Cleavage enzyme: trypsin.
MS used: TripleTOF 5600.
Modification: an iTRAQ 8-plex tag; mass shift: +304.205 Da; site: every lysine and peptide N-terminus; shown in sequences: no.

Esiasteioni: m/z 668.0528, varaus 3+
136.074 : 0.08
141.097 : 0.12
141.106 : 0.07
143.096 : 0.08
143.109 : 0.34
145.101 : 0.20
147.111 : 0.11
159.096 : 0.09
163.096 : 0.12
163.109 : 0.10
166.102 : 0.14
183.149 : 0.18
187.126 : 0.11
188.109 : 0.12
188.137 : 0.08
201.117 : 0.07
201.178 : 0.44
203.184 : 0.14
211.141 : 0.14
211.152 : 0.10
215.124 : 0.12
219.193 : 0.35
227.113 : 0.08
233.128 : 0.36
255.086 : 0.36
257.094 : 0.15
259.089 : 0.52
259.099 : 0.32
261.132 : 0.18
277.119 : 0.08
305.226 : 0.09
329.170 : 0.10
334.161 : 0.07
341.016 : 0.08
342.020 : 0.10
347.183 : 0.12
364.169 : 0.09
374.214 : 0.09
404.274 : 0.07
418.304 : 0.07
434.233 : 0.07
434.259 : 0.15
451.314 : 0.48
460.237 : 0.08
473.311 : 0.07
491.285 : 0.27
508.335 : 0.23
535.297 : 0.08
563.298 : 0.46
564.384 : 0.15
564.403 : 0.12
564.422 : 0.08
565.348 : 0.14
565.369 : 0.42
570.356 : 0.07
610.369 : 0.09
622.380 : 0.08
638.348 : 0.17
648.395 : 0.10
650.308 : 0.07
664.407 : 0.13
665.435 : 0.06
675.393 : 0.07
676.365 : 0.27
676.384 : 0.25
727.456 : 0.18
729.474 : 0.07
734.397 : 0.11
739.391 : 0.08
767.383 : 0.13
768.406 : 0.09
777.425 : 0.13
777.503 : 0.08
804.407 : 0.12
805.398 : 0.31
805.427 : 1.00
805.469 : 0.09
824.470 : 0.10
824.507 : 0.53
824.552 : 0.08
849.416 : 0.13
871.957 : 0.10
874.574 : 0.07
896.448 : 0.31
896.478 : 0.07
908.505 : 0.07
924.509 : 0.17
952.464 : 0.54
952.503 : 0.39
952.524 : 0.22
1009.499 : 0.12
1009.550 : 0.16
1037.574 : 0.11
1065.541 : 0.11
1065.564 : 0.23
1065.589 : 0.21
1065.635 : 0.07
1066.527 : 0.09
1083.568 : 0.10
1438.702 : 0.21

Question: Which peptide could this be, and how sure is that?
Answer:
* EEIEFLLPYLK (90%)

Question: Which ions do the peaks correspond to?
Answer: 805.427: b4 | 824.507: y4 | 451.314: y1 | 563.298: b2 | 952.503: b5 | 676.384: b3 | 1065.589: b6 | 727.456: y3 | 434.259: b1 | 564.403: y2 | 648.395: a3 | 136.074: imm Y | 535.297: a2

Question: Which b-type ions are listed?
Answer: b1, b2, b3, b4, b5 and b6.